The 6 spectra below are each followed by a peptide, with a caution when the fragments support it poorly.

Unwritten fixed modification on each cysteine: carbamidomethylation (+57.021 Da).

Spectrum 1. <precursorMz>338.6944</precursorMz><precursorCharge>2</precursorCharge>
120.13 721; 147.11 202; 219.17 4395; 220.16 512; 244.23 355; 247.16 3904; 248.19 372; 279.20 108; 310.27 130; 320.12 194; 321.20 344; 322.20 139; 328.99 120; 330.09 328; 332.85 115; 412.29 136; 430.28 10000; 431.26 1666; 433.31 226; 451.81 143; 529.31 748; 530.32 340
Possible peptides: none found

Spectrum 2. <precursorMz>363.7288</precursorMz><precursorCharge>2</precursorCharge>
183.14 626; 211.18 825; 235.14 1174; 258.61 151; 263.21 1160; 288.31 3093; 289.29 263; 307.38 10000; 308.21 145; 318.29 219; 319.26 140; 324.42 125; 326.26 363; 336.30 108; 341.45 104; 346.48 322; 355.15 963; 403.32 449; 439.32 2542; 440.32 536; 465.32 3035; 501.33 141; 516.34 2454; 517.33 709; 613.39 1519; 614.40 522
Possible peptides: unassigned

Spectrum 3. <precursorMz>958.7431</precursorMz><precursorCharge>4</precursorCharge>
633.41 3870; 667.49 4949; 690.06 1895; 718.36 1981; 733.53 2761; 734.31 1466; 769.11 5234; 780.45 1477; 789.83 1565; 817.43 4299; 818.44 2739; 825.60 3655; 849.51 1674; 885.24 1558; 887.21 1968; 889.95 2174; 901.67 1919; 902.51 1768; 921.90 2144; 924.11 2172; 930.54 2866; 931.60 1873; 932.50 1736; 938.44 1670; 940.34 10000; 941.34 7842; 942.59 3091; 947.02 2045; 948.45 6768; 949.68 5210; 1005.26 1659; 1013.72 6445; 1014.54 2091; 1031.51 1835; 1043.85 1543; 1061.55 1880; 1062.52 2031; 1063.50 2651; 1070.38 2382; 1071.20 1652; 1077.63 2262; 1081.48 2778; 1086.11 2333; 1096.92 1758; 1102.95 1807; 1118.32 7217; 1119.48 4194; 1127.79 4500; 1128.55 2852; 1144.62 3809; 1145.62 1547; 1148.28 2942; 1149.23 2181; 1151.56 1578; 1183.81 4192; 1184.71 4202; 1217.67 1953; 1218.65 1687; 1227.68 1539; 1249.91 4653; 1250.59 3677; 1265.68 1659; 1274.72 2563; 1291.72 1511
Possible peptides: unknown

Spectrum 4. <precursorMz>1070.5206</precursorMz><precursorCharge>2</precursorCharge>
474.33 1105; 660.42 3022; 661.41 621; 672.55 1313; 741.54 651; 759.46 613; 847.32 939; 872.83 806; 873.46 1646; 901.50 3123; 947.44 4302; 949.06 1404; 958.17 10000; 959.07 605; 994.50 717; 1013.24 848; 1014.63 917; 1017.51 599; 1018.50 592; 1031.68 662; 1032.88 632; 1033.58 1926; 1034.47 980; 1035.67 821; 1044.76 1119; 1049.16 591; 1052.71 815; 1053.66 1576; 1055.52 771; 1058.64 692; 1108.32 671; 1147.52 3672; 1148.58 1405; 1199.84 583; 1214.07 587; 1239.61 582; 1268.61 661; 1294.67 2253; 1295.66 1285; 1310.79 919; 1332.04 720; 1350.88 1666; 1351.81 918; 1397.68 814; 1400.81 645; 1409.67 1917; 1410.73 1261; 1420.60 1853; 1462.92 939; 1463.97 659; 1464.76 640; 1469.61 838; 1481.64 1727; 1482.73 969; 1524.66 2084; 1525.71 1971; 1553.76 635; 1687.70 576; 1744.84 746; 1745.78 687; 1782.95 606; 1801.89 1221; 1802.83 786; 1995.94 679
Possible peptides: unidentified

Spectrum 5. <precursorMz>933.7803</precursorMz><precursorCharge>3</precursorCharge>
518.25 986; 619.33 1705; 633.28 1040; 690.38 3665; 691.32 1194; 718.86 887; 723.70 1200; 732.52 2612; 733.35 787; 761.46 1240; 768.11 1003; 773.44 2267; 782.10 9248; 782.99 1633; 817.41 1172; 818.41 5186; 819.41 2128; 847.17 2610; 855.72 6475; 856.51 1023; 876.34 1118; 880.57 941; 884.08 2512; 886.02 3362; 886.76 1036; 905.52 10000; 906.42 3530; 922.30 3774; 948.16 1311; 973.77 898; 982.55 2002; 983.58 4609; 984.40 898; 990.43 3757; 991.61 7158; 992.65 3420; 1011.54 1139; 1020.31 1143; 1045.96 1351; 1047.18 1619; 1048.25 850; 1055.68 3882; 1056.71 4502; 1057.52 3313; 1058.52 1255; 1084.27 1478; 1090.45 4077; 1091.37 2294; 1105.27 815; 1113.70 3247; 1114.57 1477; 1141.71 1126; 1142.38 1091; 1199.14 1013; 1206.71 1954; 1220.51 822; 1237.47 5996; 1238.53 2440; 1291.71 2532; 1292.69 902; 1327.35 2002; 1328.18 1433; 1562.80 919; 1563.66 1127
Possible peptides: unknown

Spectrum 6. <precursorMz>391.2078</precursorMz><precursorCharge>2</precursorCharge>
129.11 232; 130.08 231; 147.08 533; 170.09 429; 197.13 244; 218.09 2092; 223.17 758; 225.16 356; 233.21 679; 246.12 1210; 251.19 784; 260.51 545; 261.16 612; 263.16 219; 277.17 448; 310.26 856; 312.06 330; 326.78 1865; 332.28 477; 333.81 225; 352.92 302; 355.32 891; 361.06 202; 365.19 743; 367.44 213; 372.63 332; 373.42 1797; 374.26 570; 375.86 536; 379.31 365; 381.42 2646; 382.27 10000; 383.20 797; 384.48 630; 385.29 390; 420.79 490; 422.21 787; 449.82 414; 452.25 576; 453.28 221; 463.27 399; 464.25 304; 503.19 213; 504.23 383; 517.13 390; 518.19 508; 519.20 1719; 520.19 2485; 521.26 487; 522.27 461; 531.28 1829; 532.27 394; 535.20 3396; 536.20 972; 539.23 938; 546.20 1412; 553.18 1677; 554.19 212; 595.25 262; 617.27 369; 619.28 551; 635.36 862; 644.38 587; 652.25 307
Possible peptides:
* ELSAYAK [98%]
Calculated mass: 780.4018 Da | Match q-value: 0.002
Annotation:
y1-H2O 129.11
y1 147.08
y2 218.09
b2-H2O 225.16
b3-H2O 312.06
y6++ 326.78
y3 381.42
precursor-H2O++ 382.27
y4 452.25
y4 iso1 453.28
y5 539.23
b5-H2O 546.20
b6-H2O 617.27
b6 635.36

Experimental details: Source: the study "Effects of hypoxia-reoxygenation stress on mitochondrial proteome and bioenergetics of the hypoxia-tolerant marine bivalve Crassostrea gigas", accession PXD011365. The biological material was derived from Magallana gigas. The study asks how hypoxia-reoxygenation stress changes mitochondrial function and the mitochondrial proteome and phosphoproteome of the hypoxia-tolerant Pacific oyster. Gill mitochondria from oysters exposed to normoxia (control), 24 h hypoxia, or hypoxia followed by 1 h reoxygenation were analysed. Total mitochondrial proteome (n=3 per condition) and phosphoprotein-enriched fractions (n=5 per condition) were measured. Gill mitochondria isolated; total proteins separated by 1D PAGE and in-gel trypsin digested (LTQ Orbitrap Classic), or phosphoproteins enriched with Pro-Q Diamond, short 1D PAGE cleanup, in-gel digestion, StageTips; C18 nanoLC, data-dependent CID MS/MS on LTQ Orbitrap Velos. The digesting enzyme was trypsin. Fragment masses are of low resolution, good to about 0.5 m/z.